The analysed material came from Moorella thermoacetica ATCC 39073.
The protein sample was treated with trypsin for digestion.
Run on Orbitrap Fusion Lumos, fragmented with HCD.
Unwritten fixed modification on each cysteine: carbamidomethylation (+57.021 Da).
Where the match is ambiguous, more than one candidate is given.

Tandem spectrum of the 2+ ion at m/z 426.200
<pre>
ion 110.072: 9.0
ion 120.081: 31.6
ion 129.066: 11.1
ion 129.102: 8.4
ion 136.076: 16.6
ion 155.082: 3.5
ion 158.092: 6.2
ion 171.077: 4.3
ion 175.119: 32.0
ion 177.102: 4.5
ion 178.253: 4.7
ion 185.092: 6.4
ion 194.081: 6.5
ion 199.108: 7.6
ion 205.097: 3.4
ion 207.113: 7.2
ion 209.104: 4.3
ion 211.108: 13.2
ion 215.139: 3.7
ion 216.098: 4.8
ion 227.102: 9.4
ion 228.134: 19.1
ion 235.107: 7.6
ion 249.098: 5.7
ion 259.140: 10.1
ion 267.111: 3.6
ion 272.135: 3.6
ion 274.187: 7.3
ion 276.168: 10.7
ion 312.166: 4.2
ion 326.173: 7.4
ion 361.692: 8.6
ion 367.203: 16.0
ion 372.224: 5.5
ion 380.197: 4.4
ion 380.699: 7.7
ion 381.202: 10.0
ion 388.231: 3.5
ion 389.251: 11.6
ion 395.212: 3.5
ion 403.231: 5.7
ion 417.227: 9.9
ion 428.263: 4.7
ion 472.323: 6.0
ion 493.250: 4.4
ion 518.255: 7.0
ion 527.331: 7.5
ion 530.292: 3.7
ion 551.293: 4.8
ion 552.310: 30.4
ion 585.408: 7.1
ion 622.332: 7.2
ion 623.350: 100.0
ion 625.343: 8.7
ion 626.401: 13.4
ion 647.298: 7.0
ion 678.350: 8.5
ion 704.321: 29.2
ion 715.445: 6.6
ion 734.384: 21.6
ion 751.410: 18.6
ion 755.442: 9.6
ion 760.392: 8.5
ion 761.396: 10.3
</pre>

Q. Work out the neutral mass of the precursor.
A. 850.385 Da. Working: subtract the proton mass 1.00728 from the m/z, then multiply by 2.

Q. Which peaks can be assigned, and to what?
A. 175.119 y(1); 274.187 y(2); 403.231 y(3); 518.255 y(4); 647.298 y(5); 704.321 y(6); 205.097 b(2); 158.092 y(1)-NH3; 177.102 a(2); 120.081 immonium F

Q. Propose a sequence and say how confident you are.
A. FGEDEVR (secure)